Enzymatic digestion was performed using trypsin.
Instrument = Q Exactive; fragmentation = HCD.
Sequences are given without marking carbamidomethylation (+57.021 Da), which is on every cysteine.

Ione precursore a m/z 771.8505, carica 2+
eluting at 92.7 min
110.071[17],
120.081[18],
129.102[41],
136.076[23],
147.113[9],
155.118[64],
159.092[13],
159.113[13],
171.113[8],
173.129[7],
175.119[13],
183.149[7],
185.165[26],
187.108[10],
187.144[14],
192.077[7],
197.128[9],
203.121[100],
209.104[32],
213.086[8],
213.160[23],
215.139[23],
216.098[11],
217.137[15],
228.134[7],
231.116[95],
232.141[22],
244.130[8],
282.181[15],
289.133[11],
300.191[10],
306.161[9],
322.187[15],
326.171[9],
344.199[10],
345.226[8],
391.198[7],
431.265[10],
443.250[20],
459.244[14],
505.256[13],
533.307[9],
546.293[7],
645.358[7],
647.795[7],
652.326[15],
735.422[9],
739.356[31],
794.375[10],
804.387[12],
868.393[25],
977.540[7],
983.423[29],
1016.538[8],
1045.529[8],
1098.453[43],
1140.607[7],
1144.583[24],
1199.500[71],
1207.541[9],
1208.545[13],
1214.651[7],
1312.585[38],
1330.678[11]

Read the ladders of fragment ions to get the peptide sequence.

The precursor ion at m/z 771.8505 carries charge 2+, so its neutral mass is 1541.686 Da.

y series from the C-terminal end, starting value H2O + H+ (19.018):
y1 175.119: +156.101 = R
y2 232.141: +57.022 = G
y3 345.226: +113.085 = L/I
y4 505.256: +160.030 = C(+57.02)
y5 652.326: +147.070 = F
y6 739.356: +87.030 = S
y7 868.393: +129.037 = E
y8 983.423: +115.030 = D
y9 1098.453: +115.030 = D
y10 1199.500: +101.047 = T
y11 1312.585: +113.085 = L/I
Whole peptide (MH+) minus the last y ion: 230.11 = a gap (could be E + T, or M + V, in either order)

Here is the b series, read from the N-terminus and starting from a proton (1.007):
b2 231.116: +230.109 = a gap (could be E + T, or M + V, in either order)
b3 344.199: +113.083 = L/I

Reading, N- to C-terminus: [230.109 Da]LTDDESFCLGR (unresolved stretches are given as masses). L stands for leucine or isoleucine, which have the same mass.

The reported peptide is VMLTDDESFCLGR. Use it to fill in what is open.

VM weighs 230.109, for the gap of 230.109.
The peptide's calculated mass is 1541.685 Da.

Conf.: 99%
Peaks accounted for: imm F at 120.08, int(LG) at 171.11, y1 at 175.12, int(LT-CO) at 187.14, int(LT-H2O) at 197.13, a2 at 203.12, int(LT) at 215.14, b2 at 231.12, y2 at 232.14, b3 at 344.20, y3 at 345.23, y4 at 505.26, y11-H2O^2 at 647.80, y5 at 652.33, y6 at 739.36, y7 at 868.39, y8 at 983.42, y9 at 1098.45, y10 at 1199.50, y11 at 1312.59